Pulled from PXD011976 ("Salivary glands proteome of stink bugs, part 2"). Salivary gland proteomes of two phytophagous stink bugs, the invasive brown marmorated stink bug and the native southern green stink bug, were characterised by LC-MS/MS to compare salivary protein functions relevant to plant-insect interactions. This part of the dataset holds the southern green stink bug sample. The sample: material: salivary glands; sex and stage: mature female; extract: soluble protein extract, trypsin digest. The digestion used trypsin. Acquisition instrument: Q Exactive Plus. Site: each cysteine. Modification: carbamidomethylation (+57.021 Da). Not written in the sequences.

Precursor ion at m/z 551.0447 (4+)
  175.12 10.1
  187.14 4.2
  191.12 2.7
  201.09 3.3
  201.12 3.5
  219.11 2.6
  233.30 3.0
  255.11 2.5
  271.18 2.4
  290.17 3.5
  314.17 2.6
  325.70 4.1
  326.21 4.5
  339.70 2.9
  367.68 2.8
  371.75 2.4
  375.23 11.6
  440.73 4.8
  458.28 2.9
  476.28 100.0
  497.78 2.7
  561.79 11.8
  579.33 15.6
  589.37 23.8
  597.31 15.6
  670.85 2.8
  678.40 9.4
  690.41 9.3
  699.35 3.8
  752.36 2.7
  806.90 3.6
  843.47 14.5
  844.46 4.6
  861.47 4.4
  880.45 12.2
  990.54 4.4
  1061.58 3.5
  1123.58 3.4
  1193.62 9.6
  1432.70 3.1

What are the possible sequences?
KHEALVSDLEAFGNTITSLR
Conf.: firm

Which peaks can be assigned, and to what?
y4 476.28 | y5 589.37 | b5 579.33 | b11^2 597.31 | y8-H2O 843.47 | b8 880.45 | b10^2 561.79 | y3 375.23 | y1 175.12 | b11 1193.62 | b6 678.40 | y6 690.41 | b8^2 440.73 | y8-NH3 844.46 | y8 861.47 | y9-H2O 990.54 | b13^2 699.35 | b15^2 806.90 | b5^2 290.17 | y10-H2O 1061.58 | internal SL 201.12 | internal EA 201.09 | b6^2 339.70 | y4-H2O 458.28 | b12^2 670.85 | internal AF-CO 191.12 | internal AF 219.11 | internal EAL 314.17 | y2-NH3 271.18

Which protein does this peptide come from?
Spectrin alpha chain (NEZAVI_LOCUS11186, A0A9P0HHY6), residues 934 to 953.

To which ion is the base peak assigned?
The peak at m/z 476.28 is assigned to y4, which represents the last 4 residues (TSLR), charge 1+.

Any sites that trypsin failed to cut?
1 skipped, after K1.